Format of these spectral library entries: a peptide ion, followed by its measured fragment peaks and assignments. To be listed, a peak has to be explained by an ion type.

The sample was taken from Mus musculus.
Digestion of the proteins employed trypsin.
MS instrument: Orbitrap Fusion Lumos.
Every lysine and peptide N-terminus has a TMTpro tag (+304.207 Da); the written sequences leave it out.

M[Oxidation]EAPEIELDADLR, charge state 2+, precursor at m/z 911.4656
158.092, 22 y1-17
175.118, 148 y1
227.102, 24 internal-PE
271.176, 47 y2-17
288.203, 999 y2
305.214, 58 cleaved tag
340.186, 17 internal-PEI
403.230, 20 y3
452.250, 31 b1
469.229, 37 internal-PEIE
474.267, 280 y4
517.294, 108 b2-64
572.266, 17 y5-17
581.292, 69 b2
588.330, 165 b3-64
589.293, 21 y5
624.335, 23 a3
652.329, 95 b3
697.339, 26 internal-PEIELD
702.378, 83 y6
814.425, 80 b5-64
831.421, 20 y7
878.425, 35 b5
927.509, 34 b6-64
944.503, 75 y8
991.509, 17 b6
1056.551, 44 b7-64
1120.549, 19 b7
1170.598, 191 y10
1241.635, 129 y11
1284.662, 52 b9-64
1352.673, 25 y12-18
1370.678, 66 y12
1470.723, 70 b11-64
1534.720, 25 b11
Confidence: 99%

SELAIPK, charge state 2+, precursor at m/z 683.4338
305.214, 82 cleaved tag
314.171, 11 internal-ELA
364.251, 12 a1
392.246, 87 b1
451.319, 90 y1
493.294, 27 a2
521.288, 146 b2
530.363, 10 y2-18
548.372, 999 y2
606.376, 36 a3
634.372, 208 b3
661.455, 104 y3
677.413, 42 a4
687.397, 10 b4-18
705.409, 626 b4
732.492, 45 y4
790.497, 61 a5
818.492, 498 b5
845.576, 28 y5
974.619, 12 y6
Confidence: 99%